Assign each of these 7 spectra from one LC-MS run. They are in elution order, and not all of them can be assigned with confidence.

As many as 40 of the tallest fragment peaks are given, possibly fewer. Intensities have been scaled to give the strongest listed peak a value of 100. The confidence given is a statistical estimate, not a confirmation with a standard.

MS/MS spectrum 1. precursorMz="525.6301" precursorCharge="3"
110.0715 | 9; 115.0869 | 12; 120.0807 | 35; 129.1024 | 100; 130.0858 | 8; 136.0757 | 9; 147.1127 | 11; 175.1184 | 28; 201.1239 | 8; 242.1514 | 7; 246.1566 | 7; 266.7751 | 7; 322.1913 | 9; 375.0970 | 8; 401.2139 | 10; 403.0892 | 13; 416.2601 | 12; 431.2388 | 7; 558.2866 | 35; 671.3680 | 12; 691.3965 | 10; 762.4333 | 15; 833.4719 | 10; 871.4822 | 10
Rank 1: KSINDIAAATDKLSK
Estimated confidence: 90%
Modifications: none
Error: +0.6 ppm
Share of listed intensity explained: 51%
Bond coverage: 6 of 14
Taxon: Caulobacter vibrioides
Ion assignments: 129.1024 = y1-18, 130.0858 = y1-17, 147.1127 = y1, 558.2866 = b5, 671.3680 = b6, 691.3965 = y6, 762.4333 = y7, 833.4719 = y8

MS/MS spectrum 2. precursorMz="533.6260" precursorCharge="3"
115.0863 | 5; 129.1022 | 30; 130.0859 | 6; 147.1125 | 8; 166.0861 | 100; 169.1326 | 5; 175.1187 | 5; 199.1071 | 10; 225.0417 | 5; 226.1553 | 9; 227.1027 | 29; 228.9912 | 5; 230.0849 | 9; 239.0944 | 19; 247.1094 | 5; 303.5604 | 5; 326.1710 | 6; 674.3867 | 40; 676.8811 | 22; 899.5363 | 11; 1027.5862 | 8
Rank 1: VM(ox)PEVGAPKPPSFVK
Estimated confidence: 90%
Modifications: oxidation on M2
Error: +1.5 ppm
Share of listed intensity explained: 40%
Bond coverage: 5 of 14
Taxon: Caulobacter vibrioides
Ion assignments: 129.1022 = y1-18, 130.0859 = y1-17, 147.1125 = y1, 247.1094 = b2, 326.1710 = int. PEV, 674.3867 = y6, 676.8811 = y13(2+), 899.5363 = y8, 1027.5862 = y10

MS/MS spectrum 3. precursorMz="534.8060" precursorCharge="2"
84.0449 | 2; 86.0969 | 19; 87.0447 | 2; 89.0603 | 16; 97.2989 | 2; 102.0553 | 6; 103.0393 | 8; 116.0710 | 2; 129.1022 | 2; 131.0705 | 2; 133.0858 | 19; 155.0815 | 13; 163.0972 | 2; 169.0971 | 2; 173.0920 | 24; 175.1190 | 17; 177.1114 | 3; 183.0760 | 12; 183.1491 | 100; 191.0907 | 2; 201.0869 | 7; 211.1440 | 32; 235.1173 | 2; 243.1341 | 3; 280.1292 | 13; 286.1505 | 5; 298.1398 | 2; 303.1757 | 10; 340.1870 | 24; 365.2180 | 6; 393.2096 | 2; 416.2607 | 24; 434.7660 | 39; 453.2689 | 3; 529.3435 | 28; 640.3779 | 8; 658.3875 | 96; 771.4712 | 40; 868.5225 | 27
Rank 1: EAPIEILQR
Estimated confidence: 99%
Modifications: none
Error: -0.1 ppm
Share of listed intensity explained: 87%
Bond coverage: 7 of 8
Taxon: Caulobacter vibrioides
Ion assignments: 84.0449 = immonium E-18, 86.0969 = immonium L/I, 102.0553 = a1, 169.0971 = int. AP, 173.0920 = a2, 175.1190 = y1, 183.0760 = b2-18, 183.1491 = int. PI-28, 201.0869 = b2, 211.1440 = int. PI, 243.1341 = int. IE, 280.1292 = b3-18, 286.1505 = y2-17, 298.1398 = b3, 303.1757 = y2, 340.1870 = int. PIE, 393.2096 = b4-18, 416.2607 = y3, 434.7660 = y7(2+), 453.2689 = int. PIEI, 529.3435 = y4, 640.3779 = y5-18, 658.3875 = y5, 771.4712 = y6, 868.5225 = y7

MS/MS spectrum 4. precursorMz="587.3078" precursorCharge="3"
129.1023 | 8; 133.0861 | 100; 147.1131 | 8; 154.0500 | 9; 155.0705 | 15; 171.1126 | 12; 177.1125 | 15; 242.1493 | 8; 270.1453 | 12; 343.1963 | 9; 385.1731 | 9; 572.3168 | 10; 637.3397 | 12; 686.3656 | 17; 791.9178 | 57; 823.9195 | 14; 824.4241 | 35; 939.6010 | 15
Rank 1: IGAM(ox)VETRPDWLISR
Estimated confidence: 90%
Modifications: oxidation on M4
Error: -4.0 ppm
Share of listed intensity explained: 32%
Bond coverage: 5 of 14
Taxon: Caulobacter vibrioides
Ion assignments: 171.1126 = b2, 242.1493 = b3, 572.3168 = y9(2+), 686.3656 = y11(2+), 791.9178 = y14-64(2+), 823.9195 = y14(2+)

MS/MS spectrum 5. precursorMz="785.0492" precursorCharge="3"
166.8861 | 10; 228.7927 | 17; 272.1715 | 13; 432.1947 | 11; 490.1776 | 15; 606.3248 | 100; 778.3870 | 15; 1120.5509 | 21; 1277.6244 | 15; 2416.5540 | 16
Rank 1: AGMTM(ox)VNLATAGVDYHVPFGGTK
Estimated confidence: 30%
Also possible: AGM(ox)TMVNLATAGVDYHVPFGGTK (prob. 25%); anything else (prob. 45%)
Localization is not certain.
Ion assignments for the first candidate: 490.1776 = b5-18, 606.3248 = y6, 1120.5509 = y10

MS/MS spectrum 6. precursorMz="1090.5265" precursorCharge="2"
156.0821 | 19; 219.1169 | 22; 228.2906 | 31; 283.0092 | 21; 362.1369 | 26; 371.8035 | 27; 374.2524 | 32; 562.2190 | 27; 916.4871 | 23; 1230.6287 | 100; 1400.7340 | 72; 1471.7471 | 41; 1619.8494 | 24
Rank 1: M(ox)VDAEFAGIWQQVEADKAR
Estimated confidence: 90%
Modifications: oxidation on M1
Error: +0.8 ppm
Share of listed intensity explained: 65%
Bond coverage: 6 of 18
Taxon: Caulobacter vibrioides
Ion assignments: 219.1169 = a2, 362.1369 = b3, 374.2524 = y3, 562.2190 = b5, 916.4871 = y8, 1230.6287 = y10, 1400.7340 = y12

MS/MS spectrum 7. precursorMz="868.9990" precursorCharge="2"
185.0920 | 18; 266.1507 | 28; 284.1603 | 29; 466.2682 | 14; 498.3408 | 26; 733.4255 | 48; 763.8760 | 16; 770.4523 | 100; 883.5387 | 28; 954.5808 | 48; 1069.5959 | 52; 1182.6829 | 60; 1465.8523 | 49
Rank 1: SALPSVLDAIGNTPLIR
Estimated confidence: 90%
Modifications: none
Error: +0.1 ppm
Share of listed intensity explained: 94%
Bond coverage: 7 of 16
Taxon: Caulobacter vibrioides
Ion assignments: 185.0920 = int. PS, 266.1507 = int. PSV-18, 284.1603 = int. PSV, 498.3408 = y4, 733.4255 = y14(2+), 770.4523 = y7, 883.5387 = y8, 954.5808 = y9, 1069.5959 = y10, 1182.6829 = y11, 1465.8523 = y14

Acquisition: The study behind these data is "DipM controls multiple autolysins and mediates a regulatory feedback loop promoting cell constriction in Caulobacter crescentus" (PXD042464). The sample under study is from Caulobacter vibrioides. Sample details: strain: NA1000 derivative; material: cells; extract: anti-FLAG co-immunoprecipitation after formaldehyde crosslinking. Proteins were digested with trypsin. For these measurements the instrument was Q Exactive Plus and fragmentation was done by HCD.